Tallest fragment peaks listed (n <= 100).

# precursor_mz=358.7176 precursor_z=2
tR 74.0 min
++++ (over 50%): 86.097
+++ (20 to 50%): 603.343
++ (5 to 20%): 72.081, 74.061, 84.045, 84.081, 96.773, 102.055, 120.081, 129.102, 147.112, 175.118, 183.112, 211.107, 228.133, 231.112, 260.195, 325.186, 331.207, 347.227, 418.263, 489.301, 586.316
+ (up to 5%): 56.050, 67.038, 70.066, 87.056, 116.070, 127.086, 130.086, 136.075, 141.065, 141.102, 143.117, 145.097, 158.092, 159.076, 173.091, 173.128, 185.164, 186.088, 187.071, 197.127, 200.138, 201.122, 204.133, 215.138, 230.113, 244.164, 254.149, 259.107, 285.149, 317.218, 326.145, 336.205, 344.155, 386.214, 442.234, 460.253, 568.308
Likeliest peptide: LNAALSK - 0.95
PTMs: none
Theoretical neutral mass: 715.4228 Da
Intensity explained: 56%
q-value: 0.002
Measured neutral mass: 715.421 Da
Order not fixed by the main ion series: L5-S6
Ions assigned: 147.11 y1, 347.23 y3, 418.26 y4, 489.30 y5, 603.34 y6, 228.13 b2, 129.10 y1-H2O, 130.09 y1-NH3, 201.12 y4-NH3²⁺, 586.32 y6-NH3, 211.11 b2-NH3, 200.14 a2, 158.09 int NA-CO, 186.09 int NA, 84.08 imm. K-NH3, 86.10 imm. L/I, 87.06 imm. N

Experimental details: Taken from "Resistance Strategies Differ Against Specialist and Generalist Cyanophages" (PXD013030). Sample details: organism: Synechococcus; treatment: cyanophage infection. The protein sample was treated with trypsin for digestion. Fragmentation: HCD; instrument: Q Exactive.